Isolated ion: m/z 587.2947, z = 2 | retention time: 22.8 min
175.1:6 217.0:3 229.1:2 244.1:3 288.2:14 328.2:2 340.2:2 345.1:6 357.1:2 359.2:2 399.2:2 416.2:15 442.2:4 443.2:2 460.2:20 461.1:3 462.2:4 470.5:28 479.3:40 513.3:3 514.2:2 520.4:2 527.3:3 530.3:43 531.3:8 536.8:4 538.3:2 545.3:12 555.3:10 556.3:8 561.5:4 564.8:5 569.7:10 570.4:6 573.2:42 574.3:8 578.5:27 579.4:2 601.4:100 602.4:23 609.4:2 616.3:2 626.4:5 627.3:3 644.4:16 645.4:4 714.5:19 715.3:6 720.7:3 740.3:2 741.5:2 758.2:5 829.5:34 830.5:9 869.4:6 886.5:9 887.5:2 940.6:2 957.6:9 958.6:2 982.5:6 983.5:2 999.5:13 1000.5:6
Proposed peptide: TDQDIANQIR [confident]
PTMs: none
Chemical formula: C47H80N16O19
Precursor mass error: -3.2 ppm
Source protein: Protein YukE (yukE, C0SP85)
Residues: 87-96
Precursor neutral mass: 1172.575 Da
Cleavage: one end was not made by the enzyme
Stretches of unproven order: none
Interpreted peaks: 175.1 (y1); 217.0 (b2); 288.2 (y2); 328.2 (b3-NH3); 345.1 (b3); 399.2 (y3-NH3); 416.2 (y3); 442.2 (b4-H2O); 460.2 (b4); 461.1 (b4 isotope); 470.5 (y8-H2O 2+); 479.3 (y8 2+); 513.3 (y4-NH3); 530.3 (y4); 531.3 (y4 isotope); 536.8 (y9 2+); 545.3 (a5); 555.3 (b5-H2O); 573.2 (b5); 574.3 (b5 isotope); 578.5 (parent-H2O 2+); 601.4 (y5); 602.4 (y5 isotope); 626.4 (b6-H2O); 644.4 (b6); 645.4 (b6 isotope); 714.5 (y6); 715.3 (y6 isotope); 740.3 (b7-H2O); 758.2 (b7); 829.5 (y7); 830.5 (y7 isotope); 869.4 (b8-NH3); 886.5 (b8); 887.5 (b8 isotope); 957.6 (y8); 958.6 (y8 isotope); 982.5 (b9-NH3); 983.5 (b9-NH3 isotope); 999.5 (b9); 1000.5 (b9 isotope)

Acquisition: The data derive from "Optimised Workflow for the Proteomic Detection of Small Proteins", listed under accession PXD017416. Sample origin: Bacillus subtilis subsp. subtilis str. 168. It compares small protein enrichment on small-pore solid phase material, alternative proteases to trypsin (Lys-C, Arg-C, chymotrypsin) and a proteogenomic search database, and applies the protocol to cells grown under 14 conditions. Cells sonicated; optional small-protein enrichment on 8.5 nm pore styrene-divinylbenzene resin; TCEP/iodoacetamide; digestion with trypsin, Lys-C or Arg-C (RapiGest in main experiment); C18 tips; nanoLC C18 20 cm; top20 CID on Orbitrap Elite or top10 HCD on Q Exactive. Recorded for this sample: strain: 168 trp+; material: cells (intracellular proteins); extract: Arg-C digest; method: LTQ Orbitrap Elite, CID. Enzyme: trypsin. MS2 fragmentation method: CID. MS2 resolution: low (0.5 m/z tolerance).